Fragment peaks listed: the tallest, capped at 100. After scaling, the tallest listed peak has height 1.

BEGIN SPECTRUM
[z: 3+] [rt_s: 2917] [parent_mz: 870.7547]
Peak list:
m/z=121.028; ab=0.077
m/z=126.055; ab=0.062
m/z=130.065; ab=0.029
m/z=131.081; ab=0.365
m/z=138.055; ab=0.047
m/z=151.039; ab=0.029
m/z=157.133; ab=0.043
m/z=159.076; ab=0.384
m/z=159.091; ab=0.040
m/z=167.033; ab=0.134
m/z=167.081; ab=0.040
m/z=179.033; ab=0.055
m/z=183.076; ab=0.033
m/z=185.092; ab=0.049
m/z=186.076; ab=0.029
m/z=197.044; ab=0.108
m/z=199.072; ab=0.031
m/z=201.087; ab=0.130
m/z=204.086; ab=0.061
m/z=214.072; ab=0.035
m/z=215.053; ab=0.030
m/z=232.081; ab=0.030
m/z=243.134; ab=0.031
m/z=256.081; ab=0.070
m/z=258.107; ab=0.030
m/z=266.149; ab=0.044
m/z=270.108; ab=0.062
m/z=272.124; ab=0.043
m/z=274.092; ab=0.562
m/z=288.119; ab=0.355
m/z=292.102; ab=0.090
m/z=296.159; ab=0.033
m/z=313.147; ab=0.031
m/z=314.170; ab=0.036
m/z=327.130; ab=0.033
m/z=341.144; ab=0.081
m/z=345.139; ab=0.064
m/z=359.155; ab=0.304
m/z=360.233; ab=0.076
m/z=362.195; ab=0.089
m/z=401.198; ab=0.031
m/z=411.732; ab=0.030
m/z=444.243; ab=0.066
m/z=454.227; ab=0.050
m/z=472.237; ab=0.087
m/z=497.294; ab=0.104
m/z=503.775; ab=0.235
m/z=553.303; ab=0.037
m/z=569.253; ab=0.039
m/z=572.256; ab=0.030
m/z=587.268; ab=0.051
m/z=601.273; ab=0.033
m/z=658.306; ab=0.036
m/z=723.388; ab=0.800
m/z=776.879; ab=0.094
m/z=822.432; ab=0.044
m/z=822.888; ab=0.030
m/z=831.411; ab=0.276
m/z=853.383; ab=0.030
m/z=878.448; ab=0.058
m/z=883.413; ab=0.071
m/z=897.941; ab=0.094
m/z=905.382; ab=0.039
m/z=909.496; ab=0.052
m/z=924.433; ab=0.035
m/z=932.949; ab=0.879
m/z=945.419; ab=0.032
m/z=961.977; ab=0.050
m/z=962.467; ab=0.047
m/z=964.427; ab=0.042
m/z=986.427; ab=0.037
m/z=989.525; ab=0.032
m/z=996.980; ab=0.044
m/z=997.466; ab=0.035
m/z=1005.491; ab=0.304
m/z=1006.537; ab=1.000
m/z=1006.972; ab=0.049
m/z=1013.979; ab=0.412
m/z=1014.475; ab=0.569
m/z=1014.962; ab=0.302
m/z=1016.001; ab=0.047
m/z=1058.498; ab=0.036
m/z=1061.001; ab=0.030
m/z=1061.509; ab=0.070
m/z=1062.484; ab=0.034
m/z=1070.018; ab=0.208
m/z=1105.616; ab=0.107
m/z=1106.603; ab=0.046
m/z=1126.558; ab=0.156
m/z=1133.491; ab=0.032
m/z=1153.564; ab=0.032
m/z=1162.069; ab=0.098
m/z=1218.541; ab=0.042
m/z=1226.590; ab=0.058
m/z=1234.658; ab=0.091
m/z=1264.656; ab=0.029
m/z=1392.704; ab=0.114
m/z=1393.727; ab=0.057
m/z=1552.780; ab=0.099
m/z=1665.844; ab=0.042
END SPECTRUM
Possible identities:
#1 SAEALESQELC[Carbamidomethyl]GTEVPSVPEHGRK | firm
Monoisotopic mass: 2609.2391 Da
Precursor mass error: +1.2 ppm
Cleavages seen: 18 of 23
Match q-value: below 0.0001
Neutral mass: 2609.242 Da
Termini: one end was not made by the enzyme
Matched peaks: 131.081 is a2, 159.076 is b2, 167.081 is internal-PS-18, 183.076 is internal-AE-18, 185.092 is internal-PS, 201.087 is internal-AE, 243.134 is internal-LE, 258.107 is internal-QE, 270.108 is b3-18, 272.124 is internal-AEA, 288.119 is b3, 296.159 is internal-EAL-18, 314.170 is internal-EAL, 327.130 is internal-ESQ-18, 341.144 is b4-18, 345.139 is internal-ESQ, 359.155 is b4, 360.233 is y3, 362.195 is y6^2+, 411.732 is y7^2+, 444.243 is a5, 454.227 is b5-18, 472.237 is b5, 497.294 is y4, 503.775 is y9^2+, 553.303 is y10^2+, 601.273 is b6, 723.388 is y6, 776.879 is y14^2+, 897.941 is y16^2+, 909.496 is y8, 945.419 is b9, 961.977 is y17^2+, 989.525 is y9-17, 996.980 is y18-17^2+, 1005.491 is y18^2+, 1006.537 is y9, 1058.498 is b10, 1061.001 is y19-18^2+, 1061.509 is y19-17^2+, 1070.018 is y19^2+, 1105.616 is y10, 1126.558 is y20^2+, 1153.564 is y21-17^2+, 1162.069 is y21^2+, 1218.541 is b11, 1226.590 is y22^2+, 1234.658 is y11, 1392.704 is y13, 1552.780 is y14, 1665.844 is y15

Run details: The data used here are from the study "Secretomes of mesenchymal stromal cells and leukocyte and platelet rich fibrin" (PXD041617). The sample under study is from Homo sapiens. The sample: material: L-PRF conditioned medium; extract: conditioned medium, 3 kDa ultrafiltration. Peptides were produced with trypsin as the protease. Note that the data were acquired on LTQ Orbitrap Elite with HCD fragmentation.